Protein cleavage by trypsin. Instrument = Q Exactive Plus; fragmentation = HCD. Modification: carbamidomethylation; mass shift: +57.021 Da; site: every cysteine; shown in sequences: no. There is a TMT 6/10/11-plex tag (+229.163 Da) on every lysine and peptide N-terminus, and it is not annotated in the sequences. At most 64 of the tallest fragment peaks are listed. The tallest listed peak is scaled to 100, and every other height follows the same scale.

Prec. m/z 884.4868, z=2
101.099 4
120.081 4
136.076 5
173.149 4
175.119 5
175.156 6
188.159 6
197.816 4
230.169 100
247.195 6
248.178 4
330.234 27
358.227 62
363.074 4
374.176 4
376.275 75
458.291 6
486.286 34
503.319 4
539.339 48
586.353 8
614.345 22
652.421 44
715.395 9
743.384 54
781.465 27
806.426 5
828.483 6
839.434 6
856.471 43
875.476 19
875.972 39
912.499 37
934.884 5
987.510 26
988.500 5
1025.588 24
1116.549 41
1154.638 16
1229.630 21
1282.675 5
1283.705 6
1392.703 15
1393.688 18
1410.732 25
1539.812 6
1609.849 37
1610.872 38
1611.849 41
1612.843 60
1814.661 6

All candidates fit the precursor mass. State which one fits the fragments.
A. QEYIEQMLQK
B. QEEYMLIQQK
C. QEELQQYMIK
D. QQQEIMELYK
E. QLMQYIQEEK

Choice D, QQQEIMELYK. For the b and y ions, the match counts are 4 for A, 4 for B, 4 for C, 18 for D and 4 for E.

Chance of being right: 99%
Peak assignments:
136.076 → imm. Y
230.169 → whole tag
330.234 → a1
358.227 → b1
374.176 → int EIM
376.275 → y1
458.291 → a2
486.286 → b2
539.339 → y2
586.353 → a3
614.345 → b3
652.421 → y3
715.395 → a4
743.384 → b4
781.465 → y4
839.434 → b5-NH3
856.471 → b5
875.476 → precursor-H2O^2+
875.972 → precursor-NH3^2+
912.499 → y5
987.510 → b6
1025.588 → y6
1116.549 → b7
1154.638 → y7
1229.630 → b8
1282.675 → y8
1392.703 → b9
1410.732 → y9